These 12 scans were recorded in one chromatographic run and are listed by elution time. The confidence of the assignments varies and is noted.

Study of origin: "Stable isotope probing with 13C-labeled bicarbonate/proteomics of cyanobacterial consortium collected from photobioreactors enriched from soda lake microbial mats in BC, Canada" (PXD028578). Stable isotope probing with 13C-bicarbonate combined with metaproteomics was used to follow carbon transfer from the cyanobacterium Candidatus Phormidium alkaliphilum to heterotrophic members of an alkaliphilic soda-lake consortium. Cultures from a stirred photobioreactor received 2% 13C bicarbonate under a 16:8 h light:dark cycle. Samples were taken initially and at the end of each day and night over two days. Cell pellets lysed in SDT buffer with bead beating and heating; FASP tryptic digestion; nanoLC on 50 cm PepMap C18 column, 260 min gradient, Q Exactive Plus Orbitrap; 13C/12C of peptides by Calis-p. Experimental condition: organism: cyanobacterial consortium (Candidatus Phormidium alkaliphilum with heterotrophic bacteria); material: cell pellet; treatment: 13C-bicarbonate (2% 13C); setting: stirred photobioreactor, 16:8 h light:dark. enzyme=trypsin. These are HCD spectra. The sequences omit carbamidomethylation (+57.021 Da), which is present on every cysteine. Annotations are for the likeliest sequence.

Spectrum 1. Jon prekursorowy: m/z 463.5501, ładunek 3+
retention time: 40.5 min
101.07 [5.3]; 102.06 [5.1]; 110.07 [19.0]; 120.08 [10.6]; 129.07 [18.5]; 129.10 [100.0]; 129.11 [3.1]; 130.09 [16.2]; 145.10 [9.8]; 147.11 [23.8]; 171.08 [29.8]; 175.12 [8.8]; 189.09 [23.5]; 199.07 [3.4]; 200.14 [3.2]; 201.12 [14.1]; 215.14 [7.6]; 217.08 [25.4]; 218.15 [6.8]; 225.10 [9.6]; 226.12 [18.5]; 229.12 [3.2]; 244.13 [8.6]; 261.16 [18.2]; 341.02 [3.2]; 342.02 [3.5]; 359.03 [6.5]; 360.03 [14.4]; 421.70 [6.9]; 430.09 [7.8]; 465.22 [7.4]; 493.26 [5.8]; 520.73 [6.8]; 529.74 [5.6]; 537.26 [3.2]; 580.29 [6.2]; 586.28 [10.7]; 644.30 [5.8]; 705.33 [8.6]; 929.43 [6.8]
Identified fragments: 147.11 y1+ | 261.16 y2+ | 705.33 y6+ | 421.70 y7++ | 929.43 y8+ | 465.22 y8++ | 529.74 y9++ | 586.28 y10++ | 217.08 b2+ | 129.10 y1-H2O+ | 130.09 y1-NH3+ | 244.13 y2-NH3+ | 520.73 y9-H2O++ | 199.07 b2-H2O+ | 189.09 a2+ | 102.06 imm E | 110.07 imm H
Candidates:
#1 TDLESHEESVNK via the M+1 peak (confidence 99%)
Elemental formula: C56H90N16O25; Theoretical neutral mass: 1386.6263 Da; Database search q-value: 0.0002

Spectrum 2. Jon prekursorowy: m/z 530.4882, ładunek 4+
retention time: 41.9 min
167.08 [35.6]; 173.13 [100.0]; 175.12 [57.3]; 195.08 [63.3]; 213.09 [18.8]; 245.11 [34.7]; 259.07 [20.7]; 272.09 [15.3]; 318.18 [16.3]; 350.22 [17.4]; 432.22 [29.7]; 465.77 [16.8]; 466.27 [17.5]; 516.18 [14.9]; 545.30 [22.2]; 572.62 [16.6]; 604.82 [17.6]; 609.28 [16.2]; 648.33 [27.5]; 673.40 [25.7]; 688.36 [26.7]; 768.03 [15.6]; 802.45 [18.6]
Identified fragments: 175.12 y1+ | 432.22 y3+ | 545.30 y4+ | 673.40 y5+ | 802.45 y6+ | 465.77 y7++ | 604.82 y9++ | 648.33 y10++ | 259.07 b2-NH3+ | 516.18 b4-H2O+ | 466.27 y7++ 13C
Candidates:
#1 QM(ox)EESDSSYDKEKLQER via the M+1 peak (confidence 99%)
Elemental formula: C85H136N24O37S; Theoretical neutral mass: 2116.9219 Da; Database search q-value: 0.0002

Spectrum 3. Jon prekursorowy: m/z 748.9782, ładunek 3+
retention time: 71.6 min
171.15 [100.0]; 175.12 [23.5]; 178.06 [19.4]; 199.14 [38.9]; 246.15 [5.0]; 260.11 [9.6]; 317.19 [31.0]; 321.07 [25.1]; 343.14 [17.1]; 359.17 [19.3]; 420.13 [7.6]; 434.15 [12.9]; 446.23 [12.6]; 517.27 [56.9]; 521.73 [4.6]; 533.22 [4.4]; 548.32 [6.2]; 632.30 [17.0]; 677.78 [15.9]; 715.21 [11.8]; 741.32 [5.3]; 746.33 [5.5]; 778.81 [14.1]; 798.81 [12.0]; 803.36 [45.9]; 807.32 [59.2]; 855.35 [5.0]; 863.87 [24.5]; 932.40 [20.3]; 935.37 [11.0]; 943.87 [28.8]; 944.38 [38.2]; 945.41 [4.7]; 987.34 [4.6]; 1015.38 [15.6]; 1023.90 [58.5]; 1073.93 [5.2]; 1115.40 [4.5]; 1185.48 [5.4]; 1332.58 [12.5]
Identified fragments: 175.12 y1+ | 246.15 y2+ | 317.19 y3+ | 446.23 y4+ | 517.27 y5+ | 746.33 y7+ | 803.36 y8+ | 932.40 y9+ | 1332.58 y13+ | 778.81 y15++ | 807.32 y16++ | 863.87 y17++ | 943.87 y18++ | 1023.90 y19++ | 199.14 b2+ | 359.17 b3+ | 632.30 b5+ | 1185.48 b11+ | 521.73 y10-H2O++ | 798.81 y16-NH3++ | 855.35 y17-NH3++ | 935.37 y18-NH3++ | 1015.38 y19-NH3++ | 171.15 a2+ | 260.11 VC internal | 321.07 CC internal | 420.13 VCC internal | 434.15 CCL internal | 533.22 VCCL internal | 944.38 y18++ 13C
Candidates:
#1 VVCCLGSDGSQQEGNDAEAAR plus a sodium ion in place of a proton (+21.982 Da), site not determined (confidence 90%)

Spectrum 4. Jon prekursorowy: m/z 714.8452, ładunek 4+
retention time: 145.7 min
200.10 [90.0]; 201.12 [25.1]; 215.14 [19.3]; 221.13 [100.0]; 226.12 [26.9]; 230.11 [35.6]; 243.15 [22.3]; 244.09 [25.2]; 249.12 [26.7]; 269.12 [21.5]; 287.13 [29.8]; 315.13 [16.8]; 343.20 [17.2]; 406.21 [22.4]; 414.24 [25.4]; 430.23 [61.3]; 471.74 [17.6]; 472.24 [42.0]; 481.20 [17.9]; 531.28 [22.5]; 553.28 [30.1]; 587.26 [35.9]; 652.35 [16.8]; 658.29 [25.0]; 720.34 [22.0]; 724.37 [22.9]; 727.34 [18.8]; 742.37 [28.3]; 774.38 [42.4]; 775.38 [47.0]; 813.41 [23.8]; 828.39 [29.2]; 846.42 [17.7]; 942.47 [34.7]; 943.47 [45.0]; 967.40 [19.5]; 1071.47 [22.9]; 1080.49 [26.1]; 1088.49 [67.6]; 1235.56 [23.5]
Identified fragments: 430.23 y4+ | 531.28 y5+ | 774.38 y7+ | 942.47 y9+ | 471.74 y9++ | 215.14 b2+ | 343.20 b3+ | 414.24 b4+ | 828.39 y8-NH3+ | 226.12 PAG internal | 472.24 y9++ 13C | 775.38 y7+ 13C | 943.47 y9+ 13C
Candidates:
#1 TLQAIQYVQEHPDEVCPAGWTPGEK via the M+3 peak (confidence 85%)
Elemental formula: C126H189N33O41S; Theoretical neutral mass: 2852.3439 Da; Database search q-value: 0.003

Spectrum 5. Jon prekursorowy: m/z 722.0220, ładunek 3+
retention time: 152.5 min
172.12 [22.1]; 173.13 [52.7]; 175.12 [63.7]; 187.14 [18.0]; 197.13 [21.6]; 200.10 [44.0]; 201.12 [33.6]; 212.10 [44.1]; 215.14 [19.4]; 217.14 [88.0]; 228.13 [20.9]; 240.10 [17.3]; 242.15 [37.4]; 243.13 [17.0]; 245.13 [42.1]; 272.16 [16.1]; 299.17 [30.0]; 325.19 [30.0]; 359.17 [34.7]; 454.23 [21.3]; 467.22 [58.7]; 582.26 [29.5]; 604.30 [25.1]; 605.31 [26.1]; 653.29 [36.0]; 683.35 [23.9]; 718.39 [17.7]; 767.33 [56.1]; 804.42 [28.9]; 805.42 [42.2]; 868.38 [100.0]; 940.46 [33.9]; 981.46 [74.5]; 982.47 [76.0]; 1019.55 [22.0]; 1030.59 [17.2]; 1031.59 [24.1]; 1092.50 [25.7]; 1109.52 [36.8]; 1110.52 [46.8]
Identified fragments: 175.12 y1+ | 467.22 y3+ | 653.29 y5+ | 767.33 y6+ | 868.38 y7+ | 981.46 y8+ | 1109.52 y9+ | 245.13 b2+ | 359.17 b3+ | 683.35 b6+ | 940.46 b8+ | 1092.50 y9-NH3+ | 217.14 a2+ | 187.14 LT-CO internal | 197.13 LT-H2O internal | 212.10 NP internal | 215.14 LT internal | 228.13 LN internal | 242.15 QI internal | 243.13 LE internal | 325.19 LNP internal | 454.23 PNLE internal | 982.47 y8+ 13C | 1110.52 y9+ 13C
Candidates:
#1 MLNPNLEQIQLTNADYER via the M+2 peak (confidence 95%)
Elemental formula: C92H148N26O32S; Theoretical neutral mass: 2161.0474 Da; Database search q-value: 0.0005

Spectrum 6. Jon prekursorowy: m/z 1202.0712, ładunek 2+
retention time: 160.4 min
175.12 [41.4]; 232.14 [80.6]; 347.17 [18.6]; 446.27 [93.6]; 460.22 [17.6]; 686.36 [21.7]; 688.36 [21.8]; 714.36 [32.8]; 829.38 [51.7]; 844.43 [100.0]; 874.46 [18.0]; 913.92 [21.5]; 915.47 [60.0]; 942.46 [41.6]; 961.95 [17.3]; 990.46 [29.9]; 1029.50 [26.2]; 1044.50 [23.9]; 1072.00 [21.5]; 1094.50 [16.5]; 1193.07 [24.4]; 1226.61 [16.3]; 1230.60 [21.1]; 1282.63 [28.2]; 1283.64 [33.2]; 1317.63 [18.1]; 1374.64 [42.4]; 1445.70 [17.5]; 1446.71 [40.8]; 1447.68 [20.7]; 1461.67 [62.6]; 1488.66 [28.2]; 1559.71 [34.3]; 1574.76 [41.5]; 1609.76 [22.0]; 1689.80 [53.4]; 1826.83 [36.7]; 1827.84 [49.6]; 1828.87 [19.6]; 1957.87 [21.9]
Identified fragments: 175.12 y1+ | 232.14 y2+ | 347.17 y3+ | 688.36 y6+ | 874.46 y8+ | 1282.63 y12+ | 1445.70 y13+ | 1827.84 b16+ | 714.36 y13-H2O++ | 1193.07 precursor-NH3++ | 1283.64 y12+ 13C | 1446.71 y13+ 13C
Candidates:
#1 LFYGPDTYYGHDVSVLEVDGR via the M+1 peak (confidence 90%)
Elemental formula: C110H156N26O35; Theoretical neutral mass: 2401.1226 Da; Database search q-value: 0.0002

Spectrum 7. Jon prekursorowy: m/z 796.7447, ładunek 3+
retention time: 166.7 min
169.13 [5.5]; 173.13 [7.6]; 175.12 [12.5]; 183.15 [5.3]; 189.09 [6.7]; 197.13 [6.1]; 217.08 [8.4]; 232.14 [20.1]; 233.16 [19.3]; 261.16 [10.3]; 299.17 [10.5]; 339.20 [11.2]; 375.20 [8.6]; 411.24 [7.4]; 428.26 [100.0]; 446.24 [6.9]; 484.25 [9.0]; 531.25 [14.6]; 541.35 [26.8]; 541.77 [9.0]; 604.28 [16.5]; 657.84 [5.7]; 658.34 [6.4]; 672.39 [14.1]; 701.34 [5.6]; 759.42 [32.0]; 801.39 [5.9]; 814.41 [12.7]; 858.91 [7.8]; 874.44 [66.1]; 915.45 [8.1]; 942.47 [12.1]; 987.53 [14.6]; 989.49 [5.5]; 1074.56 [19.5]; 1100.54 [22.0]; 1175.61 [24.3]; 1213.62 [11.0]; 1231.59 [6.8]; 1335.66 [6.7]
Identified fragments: 175.12 y1+ | 232.14 y2+ | 531.25 y5+ | 874.44 y8+ | 1231.59 y11+ | 701.34 y13++ | 801.39 y15++ | 858.91 y16++ | 915.45 y17++ | 261.16 b2+ | 375.20 b3+ | 446.24 b4+ | 233.16 a2+ | 299.17 LNA internal
Candidates:
#1 FLNALIDAEGIELDSKQPSN(deam)GR (confidence 95%)
Elemental formula: C103H166N28O37; Theoretical neutral mass: 2387.1969 Da; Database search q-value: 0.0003

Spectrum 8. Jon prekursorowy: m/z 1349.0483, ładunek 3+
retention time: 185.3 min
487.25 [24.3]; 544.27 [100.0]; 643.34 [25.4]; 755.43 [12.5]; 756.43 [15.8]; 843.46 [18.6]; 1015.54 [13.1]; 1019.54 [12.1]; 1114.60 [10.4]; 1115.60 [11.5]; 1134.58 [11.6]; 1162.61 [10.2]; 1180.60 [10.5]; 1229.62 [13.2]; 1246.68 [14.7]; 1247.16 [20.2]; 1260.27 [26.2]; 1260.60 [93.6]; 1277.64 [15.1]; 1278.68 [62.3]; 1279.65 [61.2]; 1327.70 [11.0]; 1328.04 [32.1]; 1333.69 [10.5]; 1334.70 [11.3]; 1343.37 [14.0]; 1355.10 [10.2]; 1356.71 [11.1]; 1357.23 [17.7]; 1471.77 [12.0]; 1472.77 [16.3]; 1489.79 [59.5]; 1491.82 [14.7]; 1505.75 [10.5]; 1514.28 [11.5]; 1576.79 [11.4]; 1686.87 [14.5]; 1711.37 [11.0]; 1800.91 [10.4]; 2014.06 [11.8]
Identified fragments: 487.25 y5+ | 544.27 y6+ | 643.34 y7+ | 756.43 y8+ | 843.46 y9+ | 1015.54 y11+ | 1114.60 y12+ | 1229.62 y13+ | 1180.60 y24++ | 1278.68 y26++ | 1356.71 y28++ | 755.43 b7+ | 1019.54 b9+ | 1333.69 b12+ | 1489.79 b14+ | 1471.77 b14-H2O+ | 1472.77 b14-NH3+ | 1162.61 b23-H2O++ | 1343.37 precursor-NH3+++ | 1115.60 y12+ 13C | 1334.70 b12+ 13C
Candidates:
#1 VLN(deam)GLKETYNSLGVPVGSTVQAIQAM(ox)KDVTASLVGPDAGK (confidence 80%)

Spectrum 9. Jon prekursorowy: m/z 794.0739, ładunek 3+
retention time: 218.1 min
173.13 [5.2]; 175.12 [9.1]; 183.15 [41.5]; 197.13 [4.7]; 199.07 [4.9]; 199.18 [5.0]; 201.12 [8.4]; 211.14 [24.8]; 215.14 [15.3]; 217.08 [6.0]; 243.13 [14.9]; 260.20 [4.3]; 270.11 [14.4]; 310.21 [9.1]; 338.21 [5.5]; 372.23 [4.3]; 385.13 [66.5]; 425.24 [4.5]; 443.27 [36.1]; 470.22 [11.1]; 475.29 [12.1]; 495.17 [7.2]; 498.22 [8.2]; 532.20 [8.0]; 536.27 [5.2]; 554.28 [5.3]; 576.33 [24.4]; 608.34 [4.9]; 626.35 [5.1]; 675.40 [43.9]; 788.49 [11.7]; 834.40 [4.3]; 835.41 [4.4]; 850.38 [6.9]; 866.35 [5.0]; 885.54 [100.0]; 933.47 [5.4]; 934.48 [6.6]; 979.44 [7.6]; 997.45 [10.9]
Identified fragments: 260.20 y2+ | 475.29 y5+ | 576.33 y6+ | 675.40 y7+ | 338.21 y7++ | 788.49 y8+ | 885.54 y9+ | 443.27 y9++ | 243.13 b2+ | 850.38 b7+ | 997.45 b8+ | 201.12 y4-NH3++ | 425.24 b4-H2O+ | 554.28 b5-H2O+ | 979.44 b8-H2O+ | 215.14 a2+ | 183.15 IP-CO internal | 199.07 SE-H2O internal | 211.14 IP internal | 217.08 SE internal | 270.11 PGD internal | 310.21 PIV internal | 385.13 PGDD internal | 495.17 SEYD internal | 498.22 PGDDI internal
Candidates:
#1 ELLSEYDFPGDDIPIVTGSALK via the M+1 peak (confidence 90%)
Elemental formula: C108H167N23O37; Theoretical neutral mass: 2378.1893 Da; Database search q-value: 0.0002

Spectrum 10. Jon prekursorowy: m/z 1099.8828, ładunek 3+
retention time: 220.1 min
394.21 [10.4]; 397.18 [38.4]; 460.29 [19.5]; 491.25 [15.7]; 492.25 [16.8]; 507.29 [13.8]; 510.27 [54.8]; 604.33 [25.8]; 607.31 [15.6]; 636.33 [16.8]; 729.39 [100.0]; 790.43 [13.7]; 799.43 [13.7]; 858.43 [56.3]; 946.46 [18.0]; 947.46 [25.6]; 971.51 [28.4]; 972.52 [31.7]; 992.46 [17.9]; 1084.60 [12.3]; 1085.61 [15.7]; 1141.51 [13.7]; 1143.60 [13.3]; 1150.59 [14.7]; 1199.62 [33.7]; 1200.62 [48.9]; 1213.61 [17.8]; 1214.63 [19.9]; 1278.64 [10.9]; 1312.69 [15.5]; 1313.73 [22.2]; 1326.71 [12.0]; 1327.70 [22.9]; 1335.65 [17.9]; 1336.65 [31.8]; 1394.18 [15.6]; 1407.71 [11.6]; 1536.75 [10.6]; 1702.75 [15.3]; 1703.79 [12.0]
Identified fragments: 491.25 y4+ | 604.33 y5+ | 790.43 y7+ | 1150.59 y10+ | 1278.64 y12+ | 1335.65 y13+ | 946.46 b8+ | 1213.61 b11+ | 607.31 b11++ | 1326.71 b12+ | 1394.18 b27-NH3++ | 947.46 b8+ 13C | 1336.65 y13+ 13C
Candidates:
#1 GLIREDFDPVAIAQAYEAGGASCLSVLTDQK via the M+3 peak (confidence 80%)
#2 GLIREDFDPVAIAQ(deam)AYEAGGASCLSVLTDQK via the M+2 peak (confidence 10%)
A deamidated peptide is hard to tell from a heavier isotope of the unmodified one.

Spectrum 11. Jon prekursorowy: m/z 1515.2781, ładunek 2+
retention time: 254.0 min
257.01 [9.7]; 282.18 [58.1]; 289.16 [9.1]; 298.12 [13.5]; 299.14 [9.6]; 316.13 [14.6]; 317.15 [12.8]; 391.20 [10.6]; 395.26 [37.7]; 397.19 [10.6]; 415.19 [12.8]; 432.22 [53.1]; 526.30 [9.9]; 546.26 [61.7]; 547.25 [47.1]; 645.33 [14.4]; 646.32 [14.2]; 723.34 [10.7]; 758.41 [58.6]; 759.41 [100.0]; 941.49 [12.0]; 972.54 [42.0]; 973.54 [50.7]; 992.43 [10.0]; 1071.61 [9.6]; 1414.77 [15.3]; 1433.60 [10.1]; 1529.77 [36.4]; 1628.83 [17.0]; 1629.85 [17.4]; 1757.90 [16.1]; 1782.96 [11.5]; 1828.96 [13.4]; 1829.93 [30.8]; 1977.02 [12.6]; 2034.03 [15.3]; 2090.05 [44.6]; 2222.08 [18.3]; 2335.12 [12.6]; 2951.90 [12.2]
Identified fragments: 432.22 y4+ | 546.26 y5+ | 645.33 y6+ | 758.41 y7+ | 972.54 y9+ | 1071.61 y10+ | 1414.77 y13+ | 1529.77 y14+ | 1628.83 y15+ | 1757.90 y16+ | 1828.96 y17+ | 2090.05 y20+ | 316.13 b2+ | 415.19 b3+ | 298.12 b2-H2O+ | 397.19 b3-H2O+ | 282.18 PIA internal | 395.26 PIAL internal | 526.30 PIALM internal
Candidates:
#1 EWVPIALMGGFAEVDN(deam)DLVTILVNGAER (confidence 90%)
Elemental formula: C136H213N33O43S; Theoretical neutral mass: 3028.5216 Da; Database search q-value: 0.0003

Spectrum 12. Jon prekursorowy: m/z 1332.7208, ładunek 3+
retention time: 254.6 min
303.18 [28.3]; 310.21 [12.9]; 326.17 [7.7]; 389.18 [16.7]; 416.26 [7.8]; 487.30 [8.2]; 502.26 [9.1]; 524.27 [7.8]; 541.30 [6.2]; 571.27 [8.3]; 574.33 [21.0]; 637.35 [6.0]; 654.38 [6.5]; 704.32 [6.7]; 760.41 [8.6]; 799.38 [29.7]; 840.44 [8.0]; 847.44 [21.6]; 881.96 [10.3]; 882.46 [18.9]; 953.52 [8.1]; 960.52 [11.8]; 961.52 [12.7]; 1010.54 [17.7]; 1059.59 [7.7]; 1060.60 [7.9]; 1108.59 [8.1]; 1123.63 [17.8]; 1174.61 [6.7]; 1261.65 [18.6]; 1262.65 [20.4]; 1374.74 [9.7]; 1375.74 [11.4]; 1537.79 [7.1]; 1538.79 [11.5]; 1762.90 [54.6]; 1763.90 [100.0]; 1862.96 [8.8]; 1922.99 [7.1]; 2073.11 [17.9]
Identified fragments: 303.18 y3+ | 416.26 y4+ | 487.30 y5+ | 574.33 y6+ | 760.41 y7+ | 847.44 y8+ | 960.52 y9+ | 1059.59 y10+ | 1174.61 y11+ | 1261.65 y12+ | 1374.74 y13+ | 1537.79 y14+ | 1762.90 y16+ | 881.96 y16++ | 541.30 b5+ | 654.38 b6+ | 840.44 b8+ | 953.52 b9+ | 1010.54 b10+ | 1123.63 b11+ | 524.27 b5-NH3+ | 637.35 b6-NH3+ | 1375.74 b14-NH3+ | 310.21 PIV internal | 326.17 LDP internal | 389.18 PQY internal | 502.26 PQYI internal | 571.27 PTATEA internal | 704.32 PQYISD internal | 882.46 y16++ 13C | 961.52 y9+ 13C | 1060.60 y10+ 13C | 1262.65 y12+ 13C | 1538.79 y14+ 13C | 1763.90 y16+ 13C
Candidates:
#1 QLLADIADLGLPTATEALDPIVPQYISDVLSWSAIGAR via the M+3 peak (confidence 95%)
Elemental formula: C181H290N44O57; Theoretical neutral mass: 3992.1146 Da; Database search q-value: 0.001